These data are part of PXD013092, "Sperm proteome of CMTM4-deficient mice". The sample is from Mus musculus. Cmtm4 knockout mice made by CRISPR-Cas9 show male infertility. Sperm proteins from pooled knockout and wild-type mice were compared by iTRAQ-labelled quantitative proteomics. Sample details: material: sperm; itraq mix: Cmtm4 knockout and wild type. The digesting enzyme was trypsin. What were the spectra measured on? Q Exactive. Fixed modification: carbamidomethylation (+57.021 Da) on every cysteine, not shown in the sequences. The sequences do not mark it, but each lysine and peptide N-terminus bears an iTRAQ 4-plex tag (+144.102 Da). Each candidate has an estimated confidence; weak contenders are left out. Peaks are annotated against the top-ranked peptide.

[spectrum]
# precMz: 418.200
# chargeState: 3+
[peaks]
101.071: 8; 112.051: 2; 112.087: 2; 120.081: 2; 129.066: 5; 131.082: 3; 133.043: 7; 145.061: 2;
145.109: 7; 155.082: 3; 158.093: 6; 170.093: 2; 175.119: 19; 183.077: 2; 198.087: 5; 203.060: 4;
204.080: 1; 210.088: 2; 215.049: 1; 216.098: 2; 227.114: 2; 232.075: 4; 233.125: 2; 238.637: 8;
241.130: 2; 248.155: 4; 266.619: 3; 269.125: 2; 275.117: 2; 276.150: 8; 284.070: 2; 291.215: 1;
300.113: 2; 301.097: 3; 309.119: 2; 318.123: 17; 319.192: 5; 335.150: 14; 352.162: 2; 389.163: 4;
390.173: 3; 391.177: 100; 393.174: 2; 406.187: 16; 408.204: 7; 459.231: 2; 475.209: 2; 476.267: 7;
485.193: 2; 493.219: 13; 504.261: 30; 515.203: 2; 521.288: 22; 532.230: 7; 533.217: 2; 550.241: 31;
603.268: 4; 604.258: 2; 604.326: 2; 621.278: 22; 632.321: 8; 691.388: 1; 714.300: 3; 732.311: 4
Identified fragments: 101.07 [Q immonium], 112.09 [R-NH3 immonium], 129.07 [internal AG], 133.04 [C(cam) immonium], 145.06 [internal GS], 145.11 [whole tag], 158.09 [y1-NH3], 175.12 [y1], 198.09 [internal AGS-H2O], 204.08 [internal AC-CO], 216.10 [internal AGS], 232.08 [internal AC], 248.16 [a1], 266.62 [y5-H2O++], 276.15 [b1], 318.12 [y2-NH3], 335.15 [y2], 389.16 [y3-NH3], 391.18 [b2], 406.19 [y3], 475.21 [y4-H2O], 476.27 [a3], 493.22 [y4], 504.26 [b3], 532.23 [y5-H2O], 533.22 [y5-NH3], 550.24 [y5], 603.27 [y6-H2O], 604.33 [a4], 621.28 [y6], 632.32 [b4], 732.31 [y7-NH3]
Ranked matches:
#1 MDIQAGSACR (prob. 99%)
Mods: only the fixed ones | Calculated monoisotopic mass: 1251.5822 Da | Explained intensity: 79% | Bonds covered: 9 of 9 | Observed mass: 1251.578 Da